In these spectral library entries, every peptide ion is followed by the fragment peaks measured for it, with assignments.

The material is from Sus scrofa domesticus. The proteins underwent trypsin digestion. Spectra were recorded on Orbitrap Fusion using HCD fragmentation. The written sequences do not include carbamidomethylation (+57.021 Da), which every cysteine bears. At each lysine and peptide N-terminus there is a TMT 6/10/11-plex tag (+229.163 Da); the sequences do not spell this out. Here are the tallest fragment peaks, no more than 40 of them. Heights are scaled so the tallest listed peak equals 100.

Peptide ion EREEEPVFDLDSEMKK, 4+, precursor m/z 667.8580
110.07 58
120.08 27 F immonium
136.08 12
149.56 10
169.13 10
175.12 13
230.17 100 whole tag
248.18 78
373.21 11
376.28 45 y1
387.20 18 b4^2
432.79 10 y3^2
437.73 36
451.72 38 b5^2
500.25 28 b6^2
513.33 14
515.34 22
530.78 11
535.79 26
540.83 36 y5^2
549.79 18 b7^2
598.34 14 y6^2
644.35 13
654.88 29 y7^2
680.35 10
680.83 49 b9^2
685.44 14
686.45 16
712.40 18 y8^2
756.37 11 b4-NH3
785.93 27 y9^2
794.89 17 b11^2
795.39 18 b11^2 13C
837.77 12
838.10 24
859.49 13
860.49 21
883.99 12 y11^2
885.41 19 b5-NH3
902.44 13 b5
Probability: 0.99

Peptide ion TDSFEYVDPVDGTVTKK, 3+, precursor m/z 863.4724
120.08 7 F immonium
136.08 23 Y immonium
173.15 8
173.49 13
173.50 17
230.17 75 whole tag
248.18 9
312.15 7 internal-VDP
331.22 9 b1
376.28 32 y1
446.24 34 b2
467.33 7 y4^2
533.28 16 b3
546.36 71 y6^2
603.88 12 y7^2
652.35 8 a4
680.34 19 b4
692.93 8 y9-H2O^2
701.94 100 y9^2
733.53 8 y2
759.45 9 y10^2
781.39 9 a5
809.39 59 b5
834.58 18 y3
840.84 18
841.17 73
857.47 9 precursor-H2O^3
934.59 7
937.59 8
944.45 10 a6
972.45 39 b6
1071.52 16 b7
1091.71 15 y6
1182.20 11
1186.54 63 b8
1206.74 14 y7
1216.15 16
1245.74 10
1248.74 9
1402.86 9 y9
Probability: 0.99

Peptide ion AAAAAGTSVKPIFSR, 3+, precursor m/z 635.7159
110.07 12
173.49 12
175.12 31 y1
183.15 9
188.16 8
230.17 100 whole tag
248.18 29
273.21 16 a1
301.21 27 b1
359.21 8
372.24 22 b2
376.28 20
392.19 8 y3-NH3
443.28 25 b3
514.32 32 b4
585.35 18 b5
619.36 39 y5
629.71 13 precursor-H2O^3
629.90 10
642.38 13 b6
643.89 43 b10^2
660.89 10 y10^2
663.36 9
696.41 8 y11^2
696.92 8 y11^2 13C
731.93 11 y12^2
743.42 8 b7
749.46 7
767.45 13 y13^2
802.97 17 y14^2
803.47 19 y14^2 13C
830.46 10 b8
838.49 13
838.99 16
866.00 13
874.00 20
874.51 64
875.01 87
976.61 8 y6
1320.77 9 y10
Probability: 0.99

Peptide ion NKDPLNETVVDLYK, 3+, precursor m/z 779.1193
110.07 10
120.08 10
136.08 8 Y immonium
173.49 17
173.50 16
175.12 12
230.17 63 whole tag
248.18 29
376.28 48 y1
408.75 100 b3^2
473.33 7
489.36 8
499.82 13
513.82 14 b5^2
539.34 25 y2
570.84 17 b6^2
571.34 17 b6^2 13C
635.36 14 b7^2
652.42 29 y3
659.37 11
663.88 7
676.88 11 b8-H2O^2
681.38 7
685.89 18 b8^2
719.45 14
723.46 7
726.43 10
735.42 11 b9^2
750.92 11
767.45 28 y4
816.50 19 b3
822.53 7
836.42 8
837.42 8
842.47 11 b11^2
866.52 18 y5
965.59 9 y6
1066.63 6 y7
1091.12 8
1195.67 6 y8
Probability: 0.99

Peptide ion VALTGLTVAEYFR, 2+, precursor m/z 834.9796
102.05 6 E immonium
110.07 12
120.08 21 F immonium
136.08 19 Y immonium
158.09 6 y1-NH3
167.09 6
173.50 28
175.12 20 y1
230.17 100 whole tag
248.18 41
301.24 22 a1
329.24 25 b1
345.20 8
376.28 38
400.28 29 b2
433.30 6
463.31 7
473.33 29
475.34 8
485.25 9 y3
513.36 14 b3
529.32 8
570.38 9
576.39 7
614.41 7 b4
622.41 7
669.38 7
671.43 8 b5
770.46 8
784.51 9 b6
885.56 7 b7
911.50 13
1041.49 9
1055.55 10 y9
1156.60 10 y10
1269.68 8 y11
1340.71 15 y12
1511.82 6
1513.82 7
1514.83 8
Probability: 0.99

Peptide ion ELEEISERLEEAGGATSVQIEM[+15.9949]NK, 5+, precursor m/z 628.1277
101.07 16 Q immonium
102.05 19 E immonium
110.07 21
120.08 54
173.49 44
175.12 16
197.13 12
215.14 11
228.13 13 internal-VQ
230.17 99 whole tag
248.18 78
359.21 21 b1
376.28 100 y1
412.23 21
472.30 21 b2
473.29 14 y2-NH3
489.36 13
490.32 53 y2
514.32 16
546.38 16
572.32 13
573.35 25 y3-CH4SO
601.34 29 b3
637.35 22 y3
686.39 15
701.37 21
702.39 32 a4
715.39 12
729.39 27 b10^2
730.38 56 b4
755.46 19
766.39 19 y4
779.91 25
793.91 59 b11^2
829.43 17 b12^2
843.46 12 b5
857.94 19 b13^2
879.48 11 y5
886.45 59 b14^2
921.97 12 b15^2
Probability: 0.99